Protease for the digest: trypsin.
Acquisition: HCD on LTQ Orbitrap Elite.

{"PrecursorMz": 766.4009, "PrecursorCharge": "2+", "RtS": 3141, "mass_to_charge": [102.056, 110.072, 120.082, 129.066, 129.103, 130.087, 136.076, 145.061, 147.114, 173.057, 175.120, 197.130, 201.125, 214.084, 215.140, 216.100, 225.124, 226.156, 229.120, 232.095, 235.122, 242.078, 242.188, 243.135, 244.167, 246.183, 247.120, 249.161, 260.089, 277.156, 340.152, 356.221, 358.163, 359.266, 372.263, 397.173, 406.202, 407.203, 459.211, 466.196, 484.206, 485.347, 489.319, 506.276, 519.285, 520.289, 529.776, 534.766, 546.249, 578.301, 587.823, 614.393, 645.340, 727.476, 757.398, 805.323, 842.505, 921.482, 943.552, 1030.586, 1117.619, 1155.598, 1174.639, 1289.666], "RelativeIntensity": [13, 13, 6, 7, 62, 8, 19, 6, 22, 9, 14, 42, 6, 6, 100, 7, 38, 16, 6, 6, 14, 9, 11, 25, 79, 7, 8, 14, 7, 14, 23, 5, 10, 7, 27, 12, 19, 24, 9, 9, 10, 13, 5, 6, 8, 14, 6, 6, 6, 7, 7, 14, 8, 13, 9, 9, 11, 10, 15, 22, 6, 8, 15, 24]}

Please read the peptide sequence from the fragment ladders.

The precursor m/z of 766.4009 at charge 2+ translates to a neutral mass of 1530.787 Da.

y-ion ladder, read starting at the C-terminus, from H2O plus a proton (19.018):
y1 147.114: +128.096 = K
y2 244.167: +97.053 = P
y3 372.263: +128.096 = K
y4 485.347: +113.084 = L/I
y5 614.393: +129.046 = E
y6 727.476: +113.083 = L/I
y7 842.505: +115.029 = D
y8 943.552: +101.047 = T
y9 1030.586: +87.034 = S
y10 1117.619: +87.033 = S
y11 1174.639: +57.020 = G
y12 1289.666: +115.027 = D
Subtracting the last y ion from MH+: 242.13 = possibly E + L/I, or K + N

b fragments, read from the N-terminus, starting with one proton (1.007):
b2 243.135: +242.128 = possibly E + L/I, or K + N
b3 358.163: +115.028 = D
b? 805.323: +447.160 = unidentified residues

What the steps support is [242.128]DGSSTDLELKPK; they leave the rest open. Mass does not tell L from I, so L stands for either.

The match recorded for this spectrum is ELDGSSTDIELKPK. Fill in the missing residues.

Gap 242.128 -> EL (242.127)
Calculated mass 1530.778 Da; observed 1530.787 Da.

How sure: 0.99
Annotation:
mz,ion
102.056,a_1
129.103,y_1-H2O
130.087,y_1-NH3
145.061,internal-GS
147.114,y_1
173.057,internal-DG
201.125,internal-LD-CO
214.084,internal-GSS-H2O
215.140,a_2
225.124,b_2-H2O
226.156,y_2-H2O
229.120,internal-LD
232.095,internal-GSS
242.078,internal-DGS-H2O
242.188,internal-LK
243.135,b_2
244.167,y_2
260.089,internal-DGS
340.152,b_3-H2O
356.221,internal-IEL
358.163,b_3
372.263,y_3
397.173,b_4-H2O
459.211,internal-TDIE
484.206,b_5-H2O
485.347,y_4
587.823,y_11++
614.393,y_5
645.340,y_12++
727.476,y_6
757.398,precursor-H2O++
805.323,b_8
842.505,y_7
943.552,y_8
1030.586,y_9
1117.619,y_10
1174.639,y_11
1289.666,y_12